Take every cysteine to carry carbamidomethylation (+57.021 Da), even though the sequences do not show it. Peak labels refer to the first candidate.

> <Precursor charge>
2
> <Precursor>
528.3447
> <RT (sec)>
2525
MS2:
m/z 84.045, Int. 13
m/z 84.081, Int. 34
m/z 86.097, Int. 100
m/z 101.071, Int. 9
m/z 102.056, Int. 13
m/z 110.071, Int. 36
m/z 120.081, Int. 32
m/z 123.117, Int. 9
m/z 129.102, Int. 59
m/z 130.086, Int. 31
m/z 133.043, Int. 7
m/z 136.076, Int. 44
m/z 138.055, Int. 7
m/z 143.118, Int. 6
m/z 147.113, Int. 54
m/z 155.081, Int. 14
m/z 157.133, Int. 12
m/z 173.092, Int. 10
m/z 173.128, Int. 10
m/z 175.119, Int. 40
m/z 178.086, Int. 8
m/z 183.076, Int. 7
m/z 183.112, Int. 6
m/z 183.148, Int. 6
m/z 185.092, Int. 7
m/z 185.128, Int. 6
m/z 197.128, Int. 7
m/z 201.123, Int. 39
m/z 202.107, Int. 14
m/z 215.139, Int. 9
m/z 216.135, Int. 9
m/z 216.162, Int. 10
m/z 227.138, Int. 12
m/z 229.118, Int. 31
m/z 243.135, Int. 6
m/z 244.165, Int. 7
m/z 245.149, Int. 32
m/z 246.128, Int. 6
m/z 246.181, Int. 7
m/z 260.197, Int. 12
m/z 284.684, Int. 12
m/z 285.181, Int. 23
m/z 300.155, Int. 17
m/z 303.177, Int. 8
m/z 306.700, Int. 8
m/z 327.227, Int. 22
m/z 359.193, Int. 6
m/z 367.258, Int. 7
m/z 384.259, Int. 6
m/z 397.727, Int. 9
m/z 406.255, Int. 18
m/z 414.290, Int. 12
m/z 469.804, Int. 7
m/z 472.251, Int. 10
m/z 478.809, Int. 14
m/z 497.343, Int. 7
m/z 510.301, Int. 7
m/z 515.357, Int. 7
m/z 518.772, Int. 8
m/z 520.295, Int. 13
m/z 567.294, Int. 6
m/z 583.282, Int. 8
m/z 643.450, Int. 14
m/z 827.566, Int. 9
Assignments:
ion	m/z
y1+ +K	147.11
y2+ +L	260.20
y5+ +AAL	515.36
y6+ +K	643.45
y8+ +AI	827.57
y8++	414.29
y9++ +E	478.81
b2+ +VE	229.12
b3+ +A	300.16
y1-H2O+	129.10
y1-NH3+	130.09
y9-H2O++	469.80
a2+	201.12
int AIKA	384.26
imm E-H2O	84.05
imm K-NH3	84.08
imm L/I	86.10
imm E	102.06
Call: VEAIKAALLK (confidence 0.99)
Formula: C49H90N12O13
Monoisotopic mass: 1054.6750 Da
Error: -0.2 ppm
Bonds covered: 7 of 9
Protein match: Delta-aminolevulinic acid dehydratase (Alad, P10518)
Precursor neutral mass: 1054.675 Da

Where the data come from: This sample is of Mus musculus origin. The sample: strain: C57BL/6; material: jejunum enterocytes. Proteolysis: trypsin. Fragmentation = HCD.